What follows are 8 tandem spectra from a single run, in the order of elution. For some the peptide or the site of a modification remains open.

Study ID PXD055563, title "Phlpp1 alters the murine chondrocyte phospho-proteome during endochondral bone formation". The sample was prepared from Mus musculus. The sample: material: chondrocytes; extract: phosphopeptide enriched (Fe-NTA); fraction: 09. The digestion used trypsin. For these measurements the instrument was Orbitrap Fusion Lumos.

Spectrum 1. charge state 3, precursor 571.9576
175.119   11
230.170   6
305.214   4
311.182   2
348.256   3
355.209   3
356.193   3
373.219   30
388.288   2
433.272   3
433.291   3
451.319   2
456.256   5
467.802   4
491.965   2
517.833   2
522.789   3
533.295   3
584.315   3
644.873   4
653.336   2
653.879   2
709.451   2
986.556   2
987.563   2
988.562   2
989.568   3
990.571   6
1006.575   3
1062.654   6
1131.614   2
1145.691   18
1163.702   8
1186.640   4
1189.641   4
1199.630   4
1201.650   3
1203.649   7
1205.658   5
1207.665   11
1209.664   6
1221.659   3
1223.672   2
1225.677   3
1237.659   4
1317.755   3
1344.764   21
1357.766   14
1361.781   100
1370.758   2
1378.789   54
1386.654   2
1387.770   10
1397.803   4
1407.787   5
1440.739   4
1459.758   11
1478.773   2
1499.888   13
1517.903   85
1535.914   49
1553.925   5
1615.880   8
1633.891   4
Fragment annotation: 373.22 is y3; 175.12 is y1; 1062.65 is b4-H3PO4; 456.26 is y4-H3PO4; 305.21 is intact tag; 467.80 is b3-H3PO4(2+); 433.27 is b1; 356.19 is y3-NH3; 584.32 is y5-H3PO4; 433.29 is b2(2+); 355.21 is y3-H2O
Potential peptides:
- (tmtpro)-QK(tmtpro)S(ph)QT(ph)PTR, probability 90%
Mods: a TMTpro tag on the N-terminus, a TMTpro tag on K2, phosphorylation on S3 and phosphorylation on T5

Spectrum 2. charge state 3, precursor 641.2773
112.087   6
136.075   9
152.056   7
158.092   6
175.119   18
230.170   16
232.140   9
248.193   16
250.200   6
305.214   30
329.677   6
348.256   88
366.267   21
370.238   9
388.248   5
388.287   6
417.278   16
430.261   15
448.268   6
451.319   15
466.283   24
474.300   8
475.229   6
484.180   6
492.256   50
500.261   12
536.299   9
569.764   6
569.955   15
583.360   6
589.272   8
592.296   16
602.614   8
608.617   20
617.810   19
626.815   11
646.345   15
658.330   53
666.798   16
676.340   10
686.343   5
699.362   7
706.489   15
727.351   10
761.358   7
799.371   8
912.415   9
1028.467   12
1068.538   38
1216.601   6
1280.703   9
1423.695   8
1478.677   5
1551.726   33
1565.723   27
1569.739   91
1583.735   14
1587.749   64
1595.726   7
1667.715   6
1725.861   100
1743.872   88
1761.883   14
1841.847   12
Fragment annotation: 658.33 is y6-H3PO4; 492.26 is y4; 1068.54 is b8-H3PO4; 305.21 is intact tag; 608.62 is parent-H3PO4(3+); 175.12 is y1; 666.80 is b10-H3PO4(2+); 500.26 is b7(2+); 232.14 is y2; 536.30 is b3; 136.08 is Imm-Y; 699.36 is b4; 158.09 is y1-NH3; 112.09 is Imm-R-NH3; 475.23 is y4-NH3
Potential peptides:
- (tmtpro)-SGSYSGRS(ph)PS(ph)PYGR, probability 98%
Mods: a TMTpro tag on the N-terminus, phosphorylation on S8 and phosphorylation on S10

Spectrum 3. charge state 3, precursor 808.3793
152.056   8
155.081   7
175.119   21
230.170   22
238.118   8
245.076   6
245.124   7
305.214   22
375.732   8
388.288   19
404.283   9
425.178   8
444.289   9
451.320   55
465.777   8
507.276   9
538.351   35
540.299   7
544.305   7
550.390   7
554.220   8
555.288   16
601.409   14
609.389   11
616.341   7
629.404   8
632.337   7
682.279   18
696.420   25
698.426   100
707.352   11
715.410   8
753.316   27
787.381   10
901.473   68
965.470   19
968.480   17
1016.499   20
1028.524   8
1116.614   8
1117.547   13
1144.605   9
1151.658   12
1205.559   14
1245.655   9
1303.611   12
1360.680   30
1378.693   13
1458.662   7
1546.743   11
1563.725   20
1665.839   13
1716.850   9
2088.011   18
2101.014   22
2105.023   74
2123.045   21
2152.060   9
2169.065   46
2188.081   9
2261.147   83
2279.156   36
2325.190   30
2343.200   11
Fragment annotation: 698.43 is b4-H3PO4; 901.47 is y9-CH4SO; 1360.68 is b10-H3PO4; 305.21 is intact tag; 175.12 is y1; 1563.73 is y15-CH4SO; 1016.50 is y10-CH4SO; 965.47 is y9; 601.41 is a3; 1117.55 is y11-CH4SO; 1303.61 is y13-CH4SO; 1546.74 is b12-H3PO4; 1716.85 is b14-H3PO4; 1144.61 is b8-H3PO4; 1245.66 is b9-H3PO4; 629.40 is b3; 715.41 is y7-CH4SO; 245.12 is y2-NH3; 616.34 is y6-CH4SO; 1458.66 is b10
Potential peptides:
- (tmtpro)-RPAS(ph)PYGETDGEVAM(ox)VTSR, probability 85%
- (tmtpro)-RPASPYGET(ph)DGEVAM(ox)VTSR, probability 5%
Too few site-determining ions to place the modification firmly.
Mods: a TMTpro tag on the N-terminus, phosphorylation on S4 and oxidation on M15

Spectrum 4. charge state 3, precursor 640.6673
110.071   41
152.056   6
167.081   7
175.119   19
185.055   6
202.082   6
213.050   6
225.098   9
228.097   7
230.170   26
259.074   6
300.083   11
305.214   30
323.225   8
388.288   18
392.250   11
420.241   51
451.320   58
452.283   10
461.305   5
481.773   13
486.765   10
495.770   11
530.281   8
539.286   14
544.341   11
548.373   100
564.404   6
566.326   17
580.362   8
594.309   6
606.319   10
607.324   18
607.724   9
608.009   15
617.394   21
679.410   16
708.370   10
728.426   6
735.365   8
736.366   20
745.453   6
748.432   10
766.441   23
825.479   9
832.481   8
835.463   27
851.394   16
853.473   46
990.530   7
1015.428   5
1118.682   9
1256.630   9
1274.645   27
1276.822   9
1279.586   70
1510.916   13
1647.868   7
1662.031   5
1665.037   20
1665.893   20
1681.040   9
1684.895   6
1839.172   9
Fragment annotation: 548.37 is y2; 451.32 is y1; 853.47 is b5; 110.07 is Imm-H; 305.21 is intact tag; 835.46 is b5-H2O; 1274.65 is b9-H3PO4; 766.44 is b4; 617.39 is y3-H3PO4; 566.33 is b2; 679.41 is b3; 608.01 is parent-H3PO4(3+); 539.29 is b7(2+); 495.77 is b6(2+); 452.28 is b1; 748.43 is b4-H2O; 486.77 is b6-H2O(2+); 825.48 is a5; 225.10 is internal SH; 832.48 is y5-H3PO4; 530.28 is b7-H2O(2+); 990.53 is b6; 745.45 is y4-H3PO4; 594.31 is b8-H2O(2+)
Potential peptides:
- (tmtpro)-FNLSSHSQS(ph)PK(tmtpro), probability 90%
- (tmtpro)-FNLSSHS(ph)QSPK(tmtpro), probability 5%
Too few site-determining ions to place the modification firmly.
Mods: a TMTpro tag on the N-terminus, phosphorylation on S9 and a TMTpro tag on K11

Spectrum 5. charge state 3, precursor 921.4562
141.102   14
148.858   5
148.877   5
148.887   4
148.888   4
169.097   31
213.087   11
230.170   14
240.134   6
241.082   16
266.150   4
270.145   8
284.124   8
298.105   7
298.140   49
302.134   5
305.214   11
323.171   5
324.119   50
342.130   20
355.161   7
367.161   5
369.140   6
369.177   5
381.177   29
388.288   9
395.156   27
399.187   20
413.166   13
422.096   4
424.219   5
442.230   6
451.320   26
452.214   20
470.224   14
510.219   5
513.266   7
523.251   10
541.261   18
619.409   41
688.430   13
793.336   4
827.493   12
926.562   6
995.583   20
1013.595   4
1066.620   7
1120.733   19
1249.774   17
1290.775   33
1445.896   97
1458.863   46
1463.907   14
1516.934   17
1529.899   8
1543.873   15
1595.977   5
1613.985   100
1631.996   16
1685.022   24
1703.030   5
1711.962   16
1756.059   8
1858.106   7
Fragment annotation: 1613.99 is y10-H3PO4; 1445.90 is y8-H3PO4; 298.14 is internal PAE; 619.41 is y3; 169.10 is internal AP; 451.32 is y1; 1685.02 is y11-H3PO4; 342.13 is b3-H3PO4; 399.19 is internal ETAP; 1120.73 is y5-H3PO4; 541.26 is internal PAETAA; 1249.77 is y6-H3PO4; 1516.93 is y9-H3PO4; 241.08 is b2-H3PO4; 1711.96 is y10; 1543.87 is y8; 470.22 is internal PAETA; 141.10 is internal AP-CO; 413.17 is b4-H3PO4; 688.43 is y4-H3PO4; 305.21 is intact tag; 284.12 is internal ETA-H2O; 270.15 is internal TAP; 1756.06 is y12-H3PO4; 240.13 is internal APA; 926.56 is internal PAPVEK(tmtpro); 510.22 is b5-H3PO4; 302.13 is internal ETA; 369.18 is internal APAE; 422.10 is b3-H2O; 266.15 is internal PAP
Potential peptides:
- (ac)-S(ph)ETAPAETAAPAPVEK(tmtpro)S(ph)PAK(tmtpro), probability 90%
- (ac)-SET(ph)APAETAAPAPVEK(tmtpro)S(ph)PAK(tmtpro), probability 5%
Too few site-determining ions to place the modification firmly.
Mods: acetylation on the N-terminus, phosphorylation on S1, a TMTpro tag on K16, phosphorylation on S17 and a TMTpro tag on K20

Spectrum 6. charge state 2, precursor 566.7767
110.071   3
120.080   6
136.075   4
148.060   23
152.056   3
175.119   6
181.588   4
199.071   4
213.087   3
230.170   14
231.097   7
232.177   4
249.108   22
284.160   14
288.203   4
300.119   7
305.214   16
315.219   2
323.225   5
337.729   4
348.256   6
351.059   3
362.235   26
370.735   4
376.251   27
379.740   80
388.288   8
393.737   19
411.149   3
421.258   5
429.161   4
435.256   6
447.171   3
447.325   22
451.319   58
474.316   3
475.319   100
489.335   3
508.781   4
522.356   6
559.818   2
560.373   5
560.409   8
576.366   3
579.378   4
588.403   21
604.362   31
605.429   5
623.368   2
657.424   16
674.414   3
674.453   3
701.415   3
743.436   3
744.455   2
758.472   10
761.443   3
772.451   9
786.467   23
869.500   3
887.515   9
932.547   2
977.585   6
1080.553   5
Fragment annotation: 475.32 is b2; 362.24 is b1; 148.06 is y1; 786.47 is b5-H3PO4; 249.11 is y2; 447.33 is a2; 588.40 is b3; 305.21 is intact tag; 657.42 is b4-H3PO4; 887.52 is b6-H3PO4; 560.41 is a3; 231.10 is y2-H2O; 447.17 is y4-H3PO4
Potential peptides:
- (tmtpro)-GLIS(ph)ETE, probability 70%
- something unlisted, probability 30%

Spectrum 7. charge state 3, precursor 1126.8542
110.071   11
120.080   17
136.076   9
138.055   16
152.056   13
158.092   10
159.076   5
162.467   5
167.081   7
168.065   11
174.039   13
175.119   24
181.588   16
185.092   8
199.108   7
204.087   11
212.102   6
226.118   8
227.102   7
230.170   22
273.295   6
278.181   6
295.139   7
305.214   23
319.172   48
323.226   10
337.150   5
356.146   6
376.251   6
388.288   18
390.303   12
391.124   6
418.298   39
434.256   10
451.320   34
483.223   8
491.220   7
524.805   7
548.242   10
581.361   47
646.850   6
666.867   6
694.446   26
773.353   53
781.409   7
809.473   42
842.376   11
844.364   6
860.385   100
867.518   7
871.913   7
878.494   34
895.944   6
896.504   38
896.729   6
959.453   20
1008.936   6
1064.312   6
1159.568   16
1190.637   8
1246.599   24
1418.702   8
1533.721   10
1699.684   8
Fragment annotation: 860.39 is y9; 773.35 is y8; 319.17 is y3; 581.36 is b2; 809.47 is b4; 418.30 is b1; 896.50 is b5; 878.49 is b5-H2O; 694.45 is b3; 175.12 is y1; 1246.60 is y13; 305.21 is intact tag; 959.45 is y10; 120.08 is Imm-F; 1159.57 is y12; 390.30 is a1; 842.38 is y9-H2O; 1533.72 is y16-H3PO4; 548.24 is y6; 158.09 is y1-NH3; 136.08 is Imm-Y; 226.12 is internal PQ; 185.09 is internal SP; 1190.64 is b8-H3PO4; 491.22 is y5; 167.08 is internal SP-H2O; 159.08 is internal SA
Potential peptides:
- (tmtpro)-IYIDSPT(ph)NTSISAAS(ph)FSSLVSPQGGDGSR, probability 25%
- (tmtpro)-IYIDSPTNTS(ph)ISAAS(ph)FSSLVSPQGGDGSR, probability 15%
- (tmtpro)-IYIDSPTNT(ph)SISAAS(ph)FSSLVSPQGGDGSR, probability 10%
- (tmtpro)-IYIDSPT(ph)NTS(ph)ISAASFSSLVSPQGGDGSR, probability 10%
- something unlisted, probability 40%
Too few site-determining ions to place the modification firmly.

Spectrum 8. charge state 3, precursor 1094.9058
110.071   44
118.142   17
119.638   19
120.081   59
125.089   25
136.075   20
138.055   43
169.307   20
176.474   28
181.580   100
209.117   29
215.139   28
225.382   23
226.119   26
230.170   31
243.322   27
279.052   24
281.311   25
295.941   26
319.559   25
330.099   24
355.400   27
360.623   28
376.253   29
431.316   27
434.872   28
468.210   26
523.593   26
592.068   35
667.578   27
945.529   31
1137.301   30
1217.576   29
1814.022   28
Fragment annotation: nothing assigned
Potential peptides: unknown